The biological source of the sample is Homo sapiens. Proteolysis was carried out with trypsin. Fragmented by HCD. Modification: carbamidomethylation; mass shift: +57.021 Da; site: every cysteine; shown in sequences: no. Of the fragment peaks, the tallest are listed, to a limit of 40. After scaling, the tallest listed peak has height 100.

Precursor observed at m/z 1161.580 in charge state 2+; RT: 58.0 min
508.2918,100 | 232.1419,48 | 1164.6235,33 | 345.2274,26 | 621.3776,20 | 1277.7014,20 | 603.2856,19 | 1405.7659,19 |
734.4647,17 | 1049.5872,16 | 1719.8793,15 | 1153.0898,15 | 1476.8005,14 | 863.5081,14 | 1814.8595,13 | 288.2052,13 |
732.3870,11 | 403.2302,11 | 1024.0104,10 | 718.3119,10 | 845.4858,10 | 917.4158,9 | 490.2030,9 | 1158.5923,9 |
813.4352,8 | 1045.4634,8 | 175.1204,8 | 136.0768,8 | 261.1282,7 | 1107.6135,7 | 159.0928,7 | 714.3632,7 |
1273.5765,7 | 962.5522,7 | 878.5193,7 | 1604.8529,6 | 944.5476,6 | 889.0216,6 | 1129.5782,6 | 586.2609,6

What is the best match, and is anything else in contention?
LM[+15.9949]DNIDQAQLDWELIYIGR
Probability: 0.99

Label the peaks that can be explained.
136.0768 = imm Y, 159.0928 = imm W, 175.1204 = y1, 232.1419 = y2, 261.1282 = b2, 345.2274 = y3, 490.2030 = b4, 508.2918 = y4, 586.2609 = b5-NH3, 603.2856 = b5, 621.3776 = y5, 718.3119 = b6, 734.4647 = y6, 845.4858 = y7-H2O, 863.5081 = y7, 917.4158 = b8, 1045.4634 = b9, 1049.5872 = y8, 1129.5782 = precursor-CH4SO 2+, 1153.0898 = precursor-NH3 2+, 1164.6235 = y9, 1273.5765 = b11, 1277.7014 = y10, 1405.7659 = y11, 1476.8005 = y12, 1604.8529 = y13, 1719.8793 = y14, 1814.8595 = b15

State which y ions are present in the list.
y1, y2, y3, y4, y5, y6, y7, y8, y9, y10, y11, y12, y13 and y14.

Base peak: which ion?
The peak at m/z 508.2918 is the ion y4, which here means the last 4 residues (YIGR), charge 1+.

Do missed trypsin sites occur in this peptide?
No missed sites.

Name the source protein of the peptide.
Procollagen galactosyltransferase 2 (COLGALT2, Q8IYK4), residues 452 to 470.